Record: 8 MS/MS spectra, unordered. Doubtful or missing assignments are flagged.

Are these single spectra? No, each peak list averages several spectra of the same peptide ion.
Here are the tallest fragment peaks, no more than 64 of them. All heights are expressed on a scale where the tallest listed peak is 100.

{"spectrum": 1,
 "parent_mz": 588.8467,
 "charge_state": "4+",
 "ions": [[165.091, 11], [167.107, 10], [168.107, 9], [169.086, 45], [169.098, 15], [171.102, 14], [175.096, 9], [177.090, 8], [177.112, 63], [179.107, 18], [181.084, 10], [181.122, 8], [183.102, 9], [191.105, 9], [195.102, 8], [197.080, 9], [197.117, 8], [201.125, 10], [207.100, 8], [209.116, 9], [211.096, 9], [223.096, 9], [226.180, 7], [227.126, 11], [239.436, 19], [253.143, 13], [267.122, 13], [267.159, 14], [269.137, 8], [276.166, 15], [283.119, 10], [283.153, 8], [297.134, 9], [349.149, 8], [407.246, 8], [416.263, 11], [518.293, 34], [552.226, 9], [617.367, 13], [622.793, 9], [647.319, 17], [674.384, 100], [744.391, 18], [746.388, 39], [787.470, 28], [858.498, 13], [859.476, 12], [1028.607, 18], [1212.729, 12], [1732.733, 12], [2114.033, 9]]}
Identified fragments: 276.166 -> y2, 349.149 -> int(GYQ), 518.293 -> y4, 617.367 -> y5, 647.319 -> b6, 674.384 -> y6, 746.388 -> b7, 787.470 -> y7, 858.498 -> y8, 859.476 -> b8, 1028.607 -> y10, 1212.729 -> y12
Possible sequences:
- VGYQAQVIPALLAGLALGVIETR (prob. 99%)

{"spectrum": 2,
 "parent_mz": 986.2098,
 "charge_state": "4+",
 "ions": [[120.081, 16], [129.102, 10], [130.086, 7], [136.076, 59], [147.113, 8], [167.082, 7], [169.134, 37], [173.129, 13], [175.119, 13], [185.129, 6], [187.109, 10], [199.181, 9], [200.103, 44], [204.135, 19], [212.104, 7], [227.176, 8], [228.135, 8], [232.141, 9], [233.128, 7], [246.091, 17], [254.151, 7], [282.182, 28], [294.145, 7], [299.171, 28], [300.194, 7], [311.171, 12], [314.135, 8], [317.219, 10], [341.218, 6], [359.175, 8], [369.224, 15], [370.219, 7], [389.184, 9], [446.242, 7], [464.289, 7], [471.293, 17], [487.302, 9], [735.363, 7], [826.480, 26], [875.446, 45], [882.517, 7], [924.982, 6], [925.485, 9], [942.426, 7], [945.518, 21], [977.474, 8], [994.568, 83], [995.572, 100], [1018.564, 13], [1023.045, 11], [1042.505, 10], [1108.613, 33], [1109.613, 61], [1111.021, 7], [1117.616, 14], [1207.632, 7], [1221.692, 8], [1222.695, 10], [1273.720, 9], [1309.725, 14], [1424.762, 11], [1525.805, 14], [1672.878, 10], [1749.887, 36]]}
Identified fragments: 120.081 -> imm(F), 129.102 -> y1-H2O, 130.086 -> y1-NH3, 136.076 -> imm(Y), 147.113 -> y1, 187.109 -> b2, 204.135 -> y2, 282.182 -> y5 2+, 300.194 -> b3, 311.171 -> int(NPV), 314.135 -> int(PSE), 317.219 -> y3, 464.289 -> y4, 875.446 -> y16 2+, 924.982 -> y17 2+, 925.485 -> y17 2+ M+1, 945.518 -> y9, 1023.045 -> y19 2+, 1749.887 -> y16
Possible sequences:
- VSIYSSNDDYSGNYMSNPVVPSEYTNIHSGTVFIGK (prob. 90%)

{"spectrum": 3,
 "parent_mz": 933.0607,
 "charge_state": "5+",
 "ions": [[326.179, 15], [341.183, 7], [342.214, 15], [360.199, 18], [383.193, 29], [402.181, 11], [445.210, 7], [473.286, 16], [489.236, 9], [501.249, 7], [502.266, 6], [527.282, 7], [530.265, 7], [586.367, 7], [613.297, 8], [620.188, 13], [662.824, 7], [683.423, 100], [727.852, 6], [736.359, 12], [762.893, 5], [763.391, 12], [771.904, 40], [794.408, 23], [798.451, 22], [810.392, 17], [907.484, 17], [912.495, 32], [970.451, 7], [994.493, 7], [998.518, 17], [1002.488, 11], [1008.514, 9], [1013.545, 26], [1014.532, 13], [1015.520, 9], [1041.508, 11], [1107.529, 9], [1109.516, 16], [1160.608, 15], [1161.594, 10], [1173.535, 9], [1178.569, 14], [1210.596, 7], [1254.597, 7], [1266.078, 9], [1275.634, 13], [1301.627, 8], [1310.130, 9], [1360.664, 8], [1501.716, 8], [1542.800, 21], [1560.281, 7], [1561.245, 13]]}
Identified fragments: 342.214 -> y6 2+, 360.199 -> y3, 383.193 -> int(PGLD), 402.181 -> b4, 473.286 -> y4, 501.249 -> b5, 530.265 -> int(PGLDF), 586.367 -> y5, 662.824 -> b12 2+, 683.423 -> y6, 727.852 -> b13-NH3 2+, 736.359 -> b13 2+, 762.893 -> y14-H2O 2+, 763.391 -> y14-NH3 2+, 771.904 -> y14 2+, 798.451 -> y7, 912.495 -> y8, 998.518 -> b9, 1013.545 -> y9, 1014.532 -> y19-H2O 2+, 1160.608 -> y10, 1161.594 -> y10 M+1, 1210.596 -> b11, 1275.634 -> y11, 1501.716 -> b27-H2O 2+, 1542.800 -> y14
Possible sequences:
- VGNMVLNRNPDNFFAENEQAAFHPGHIVPGLDFTNDPLLQGR (prob. 90%)

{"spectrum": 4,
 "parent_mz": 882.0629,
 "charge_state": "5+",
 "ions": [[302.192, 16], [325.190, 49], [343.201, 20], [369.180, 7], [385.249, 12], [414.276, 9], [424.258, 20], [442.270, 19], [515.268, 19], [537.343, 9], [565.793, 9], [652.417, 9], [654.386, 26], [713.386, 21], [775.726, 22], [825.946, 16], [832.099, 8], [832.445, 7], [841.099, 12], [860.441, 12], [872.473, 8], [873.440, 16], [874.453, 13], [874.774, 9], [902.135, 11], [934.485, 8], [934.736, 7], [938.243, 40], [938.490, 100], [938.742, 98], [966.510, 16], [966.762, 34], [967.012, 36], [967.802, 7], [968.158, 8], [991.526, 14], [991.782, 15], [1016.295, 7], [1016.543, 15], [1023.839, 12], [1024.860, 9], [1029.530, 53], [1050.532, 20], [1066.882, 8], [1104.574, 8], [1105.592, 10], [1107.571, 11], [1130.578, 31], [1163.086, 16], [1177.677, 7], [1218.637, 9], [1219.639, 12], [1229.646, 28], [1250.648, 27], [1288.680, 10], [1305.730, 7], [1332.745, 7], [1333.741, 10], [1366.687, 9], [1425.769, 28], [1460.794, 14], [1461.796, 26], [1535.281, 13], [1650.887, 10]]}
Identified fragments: 515.268 -> y8 2+, 565.793 -> y9 2+, 713.386 -> y12 2+, 825.946 -> y14 2+, 1029.530 -> y8, 1104.574 -> y18 2+, 1130.578 -> y9, 1229.646 -> y10, 1425.769 -> y12, 1650.887 -> y14
Possible sequences:
- VSIVVLPGDVALKPAPEGATM[Oxidation]HWYHAPQPVVTPEEEELRK (prob. 60%)
- something unlisted (prob. 40%)

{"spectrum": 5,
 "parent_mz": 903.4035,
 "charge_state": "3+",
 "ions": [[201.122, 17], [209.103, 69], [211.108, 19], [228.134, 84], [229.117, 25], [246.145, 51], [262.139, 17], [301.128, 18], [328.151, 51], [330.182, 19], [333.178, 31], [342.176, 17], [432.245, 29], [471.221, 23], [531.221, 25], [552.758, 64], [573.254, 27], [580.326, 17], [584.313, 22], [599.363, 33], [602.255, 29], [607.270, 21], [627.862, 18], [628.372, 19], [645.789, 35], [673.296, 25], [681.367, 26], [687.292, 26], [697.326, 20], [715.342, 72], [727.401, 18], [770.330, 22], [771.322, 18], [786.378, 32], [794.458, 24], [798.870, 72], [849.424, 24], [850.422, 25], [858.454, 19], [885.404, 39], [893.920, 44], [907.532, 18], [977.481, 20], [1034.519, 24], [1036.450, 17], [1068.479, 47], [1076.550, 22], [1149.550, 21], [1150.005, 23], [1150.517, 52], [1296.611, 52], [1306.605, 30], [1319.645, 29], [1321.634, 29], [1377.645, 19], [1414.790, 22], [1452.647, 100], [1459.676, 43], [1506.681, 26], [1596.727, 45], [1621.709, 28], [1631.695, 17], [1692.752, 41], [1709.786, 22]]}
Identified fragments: 211.108 -> b2-NH3, 228.134 -> b2, 229.117 -> y2-H2O, 573.254 -> y4, 584.313 -> b5, 849.424 -> b8, 850.422 -> b8 M+1, 977.481 -> b9, 1068.479 -> b20 2+, 1076.550 -> b10, 1150.005 -> b21 2+, 1150.517 -> b21 2+ M+1, 1306.605 -> b12, 1377.645 -> b13, 1506.681 -> b14, 1621.709 -> b15, 1692.752 -> b16
Possible sequences:
- VQIQDAGHQVDDAEDAKEADYYLN[Deamidated] (prob. 99%)

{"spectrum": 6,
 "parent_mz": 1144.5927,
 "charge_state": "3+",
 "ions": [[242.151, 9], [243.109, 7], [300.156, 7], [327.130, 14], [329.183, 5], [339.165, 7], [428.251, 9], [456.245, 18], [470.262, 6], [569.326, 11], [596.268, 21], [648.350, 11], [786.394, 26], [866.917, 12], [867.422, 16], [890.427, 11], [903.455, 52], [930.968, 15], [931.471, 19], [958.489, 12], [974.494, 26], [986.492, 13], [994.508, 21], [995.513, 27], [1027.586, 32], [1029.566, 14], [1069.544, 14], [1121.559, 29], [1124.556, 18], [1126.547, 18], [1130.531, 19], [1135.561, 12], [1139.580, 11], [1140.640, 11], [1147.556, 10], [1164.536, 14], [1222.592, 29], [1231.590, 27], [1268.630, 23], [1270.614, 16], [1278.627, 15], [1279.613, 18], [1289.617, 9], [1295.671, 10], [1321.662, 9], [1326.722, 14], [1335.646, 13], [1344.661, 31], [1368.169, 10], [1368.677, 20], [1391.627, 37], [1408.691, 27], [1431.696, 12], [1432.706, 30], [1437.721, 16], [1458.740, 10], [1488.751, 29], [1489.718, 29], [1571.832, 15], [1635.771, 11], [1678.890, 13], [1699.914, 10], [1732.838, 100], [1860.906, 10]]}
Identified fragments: 242.151 -> int(QL), 243.109 -> int(NQ), 300.156 -> b3, 339.165 -> b4-H2O, 428.251 -> a5, 456.245 -> b5, 569.326 -> b6, 648.350 -> b12 2+, 866.917 -> y15 2+, 867.422 -> y15 2+ M+1, 903.455 -> y8, 930.968 -> y16 2+, 931.471 -> y16 2+ M+1, 974.494 -> y9, 1121.559 -> y10, 1124.556 -> y19-NH3 2+, 1268.630 -> y11, 1295.671 -> b12, 1368.169 -> y23 2+, 1368.677 -> y23 2+ M+1, 1431.696 -> y12, 1458.740 -> b13, 1488.751 -> y13, 1571.832 -> b14, 1635.771 -> y14, 1699.914 -> b15, 1732.838 -> y15, 1860.906 -> y16
Possible sequences:
- VEAGVIKDQLNQYLKPFGYFFAPELSTSNR (prob. 99%)

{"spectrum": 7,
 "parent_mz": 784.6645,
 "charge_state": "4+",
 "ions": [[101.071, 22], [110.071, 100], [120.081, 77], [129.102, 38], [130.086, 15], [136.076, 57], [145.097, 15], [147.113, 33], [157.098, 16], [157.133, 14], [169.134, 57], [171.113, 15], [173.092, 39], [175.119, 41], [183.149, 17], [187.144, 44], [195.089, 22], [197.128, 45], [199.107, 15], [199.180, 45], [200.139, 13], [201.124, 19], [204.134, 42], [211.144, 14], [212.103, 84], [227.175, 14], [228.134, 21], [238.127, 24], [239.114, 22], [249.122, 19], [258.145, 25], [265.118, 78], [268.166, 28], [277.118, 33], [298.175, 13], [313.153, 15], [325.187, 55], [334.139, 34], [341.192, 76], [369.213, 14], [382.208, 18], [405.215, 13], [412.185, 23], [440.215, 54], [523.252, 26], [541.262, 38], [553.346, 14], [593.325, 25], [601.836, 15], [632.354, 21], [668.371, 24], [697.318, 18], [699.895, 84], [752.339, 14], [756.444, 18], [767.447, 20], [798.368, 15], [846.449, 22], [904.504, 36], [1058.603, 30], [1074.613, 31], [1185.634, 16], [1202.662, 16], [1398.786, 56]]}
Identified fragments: 101.071 -> imm(Q), 110.071 -> imm(H), 120.081 -> imm(F), 129.102 -> y1-H2O, 130.086 -> y1-NH3, 136.076 -> imm(Y), 145.097 -> int(TA-CO), 147.113 -> y1, 157.098 -> int(GV), 169.134 -> int(PV-CO), 171.113 -> int(GL), 173.092 -> int(TA), 183.149 -> int(LP-CO), 195.089 -> int(HG), 197.128 -> int(PV), 199.107 -> int(TP), 200.139 -> int(VQ-CO), 201.124 -> int(VT), 204.134 -> y2, 211.144 -> int(LP), 228.134 -> int(VQ), 249.122 -> int(FE-CO), 258.145 -> int(GVT), 265.118 -> b2, 277.118 -> int(FE), 298.175 -> int(VTP), 325.187 -> int(PVQ), 334.139 -> int(FEG), 341.192 -> y3, 382.208 -> int(PVQG), 412.185 -> b3, 553.346 -> y5, 593.325 -> y11-NH3 2+, 601.836 -> y11 2+, 632.354 -> int(PVQGLH), 668.371 -> y6, 697.318 -> b6, 699.895 -> y13 2+, 756.444 -> y14 2+, 767.447 -> y7, 798.368 -> b7, 904.504 -> y8, 1074.613 -> y10, 1185.634 -> y11-NH3, 1202.662 -> y11, 1398.786 -> y13
Possible sequences:
- TYFEGVTPN[Deamidated]LDTITALPVQGLHVDLVHGK (prob. 99%)

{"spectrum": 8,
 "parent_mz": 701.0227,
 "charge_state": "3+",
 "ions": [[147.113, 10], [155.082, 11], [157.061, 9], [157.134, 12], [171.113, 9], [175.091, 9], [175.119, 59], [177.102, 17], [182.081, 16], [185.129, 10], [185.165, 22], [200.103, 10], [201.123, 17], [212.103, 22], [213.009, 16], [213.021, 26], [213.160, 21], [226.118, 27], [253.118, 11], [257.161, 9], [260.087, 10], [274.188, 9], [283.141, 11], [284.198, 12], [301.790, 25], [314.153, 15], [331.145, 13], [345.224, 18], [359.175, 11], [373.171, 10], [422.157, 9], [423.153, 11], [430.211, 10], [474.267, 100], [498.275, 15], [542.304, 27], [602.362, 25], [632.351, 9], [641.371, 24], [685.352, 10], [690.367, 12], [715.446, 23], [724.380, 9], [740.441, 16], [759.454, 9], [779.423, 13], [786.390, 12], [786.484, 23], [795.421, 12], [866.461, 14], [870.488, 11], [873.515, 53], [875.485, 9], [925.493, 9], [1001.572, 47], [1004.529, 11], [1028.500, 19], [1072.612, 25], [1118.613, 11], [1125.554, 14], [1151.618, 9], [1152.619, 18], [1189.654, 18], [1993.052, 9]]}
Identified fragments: 175.119 -> y1, 257.161 -> y2-NH3, 274.188 -> y2, 359.175 -> b3, 430.211 -> b4, 542.304 -> y5, 641.371 -> y6, 740.441 -> y7, 1028.500 -> b10-H2O
Possible sequences:
- VMQAFPGAFPN[Deamidated]AEVVGNPVR (prob. 90%)

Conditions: Sample origin: Escherichia coli. The data were collected using HCD fragmentation.